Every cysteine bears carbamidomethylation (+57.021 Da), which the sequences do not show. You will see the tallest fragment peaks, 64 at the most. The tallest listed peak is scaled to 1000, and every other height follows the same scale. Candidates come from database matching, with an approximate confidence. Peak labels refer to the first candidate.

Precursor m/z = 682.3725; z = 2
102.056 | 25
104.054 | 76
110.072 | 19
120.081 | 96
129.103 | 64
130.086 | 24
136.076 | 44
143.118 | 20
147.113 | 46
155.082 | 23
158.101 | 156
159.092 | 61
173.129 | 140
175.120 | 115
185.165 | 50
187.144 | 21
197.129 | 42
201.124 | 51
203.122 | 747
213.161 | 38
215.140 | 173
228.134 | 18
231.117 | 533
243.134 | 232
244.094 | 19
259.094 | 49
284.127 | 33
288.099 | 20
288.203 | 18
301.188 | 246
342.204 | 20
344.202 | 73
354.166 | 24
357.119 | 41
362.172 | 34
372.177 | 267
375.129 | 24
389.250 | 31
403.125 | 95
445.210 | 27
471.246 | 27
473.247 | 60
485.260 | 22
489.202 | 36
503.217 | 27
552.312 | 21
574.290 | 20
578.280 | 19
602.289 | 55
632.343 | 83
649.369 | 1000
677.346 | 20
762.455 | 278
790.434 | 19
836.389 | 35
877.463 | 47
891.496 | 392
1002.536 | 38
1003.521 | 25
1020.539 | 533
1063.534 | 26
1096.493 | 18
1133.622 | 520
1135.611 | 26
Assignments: y1 (175.12) | y2 (288.20) | y3 (389.25) | y4 (552.31) | y5 (649.37) | y6 (762.46) | y7 (891.50) | y8 (1020.54) | y9 (1133.62) | b2 (231.12) | b3 (344.20) | b4 (473.25) | b5 (602.29) | y5-NH3 (632.34) | y8-H2O (1002.54) | y8-NH3 (1003.52) | a2 (203.12) | a5 (574.29) | internal VI-CO (185.17) | internal TL-CO (187.14) | internal TL-H2O (197.13) | internal VI (213.16) | internal TL (215.14) | internal IE (243.13) | internal EE (259.09) | internal VIE (342.20) | internal IEE-H2O (354.17) | internal PYT (362.17) | internal IEE (372.18) | internal VIEE (471.25) | internal IEEI (485.26) | imm(E) (102.06) | imm(M) (104.05) | imm(Y) (136.08)
Likeliest peptide: MVIEEIPYTLR (prob. 0.90)
Modifications: none; Elemental formula: C62H102N14O18S; Precursor error: +6.4 ppm; Intensity explained: 79%; Backbone bonds with an ion: 9 of 10; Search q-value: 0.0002; Observed mass: 1362.730 Da

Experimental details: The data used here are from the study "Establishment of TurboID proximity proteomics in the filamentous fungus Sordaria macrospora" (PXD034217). The sample derives from Sordaria macrospora. Sample conditions: material: mycelium; medium: Sordaria Westergaard's medium with 50 nM biotin and 40 mg/L arginine; time: 4 days growth; treatment: biotin boost 10 µM, 30 min; extract: biotin affinity purification (Strep-Tactin). Digestion enzyme: trypsin. For these measurements the instrument was Q Exactive HF. Charge deconvolution was applied to those fragments whose charge was readable.